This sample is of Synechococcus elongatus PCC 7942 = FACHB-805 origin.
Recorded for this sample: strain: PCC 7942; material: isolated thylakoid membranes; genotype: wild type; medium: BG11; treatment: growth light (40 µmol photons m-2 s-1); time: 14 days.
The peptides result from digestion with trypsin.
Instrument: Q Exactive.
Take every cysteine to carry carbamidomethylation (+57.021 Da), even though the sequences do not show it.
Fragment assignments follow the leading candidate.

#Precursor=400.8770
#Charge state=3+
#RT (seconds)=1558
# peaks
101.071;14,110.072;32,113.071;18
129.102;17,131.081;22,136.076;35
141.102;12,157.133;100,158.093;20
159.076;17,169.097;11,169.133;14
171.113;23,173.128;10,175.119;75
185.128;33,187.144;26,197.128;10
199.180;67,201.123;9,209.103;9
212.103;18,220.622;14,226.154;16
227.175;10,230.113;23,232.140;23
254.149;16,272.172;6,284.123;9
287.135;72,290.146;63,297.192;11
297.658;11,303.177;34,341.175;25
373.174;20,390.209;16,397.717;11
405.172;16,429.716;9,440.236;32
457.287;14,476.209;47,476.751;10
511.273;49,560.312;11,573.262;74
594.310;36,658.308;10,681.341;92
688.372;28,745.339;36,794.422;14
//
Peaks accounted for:
m/z 175.119: y1
m/z 232.140: y2
m/z 303.177: y3
m/z 440.236: y4
m/z 220.622: y4^2+
m/z 511.273: y5
m/z 658.308: y6
m/z 745.339: y7
m/z 373.174: y7^2+
m/z 429.716: y8^2+
m/z 185.128: b2
m/z 158.093: y1-NH3
m/z 594.310: y6-CH4SO
m/z 681.341: y7-CH4SO
m/z 341.175: y7-CH4SO^2+
m/z 794.422: y8-CH4SO
m/z 397.717: y8-CH4SO^2+
m/z 157.133: a2
m/z 212.103: internal-AGT-H2O
m/z 230.113: internal-AGT
m/z 110.072: Imm-H
Likeliest peptide: LAGTLSM[Oxidation]AHAGR
Confidence: very strong, 99%
Modified residues: oxidation on M7 | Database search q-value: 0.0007 | Protein match: Peptidyl-prolyl cis-trans isomerase (rot, P29820) | Location: 79-90 | Neutral mass: 1199.609 Da | Termini: one end was not made by the enzyme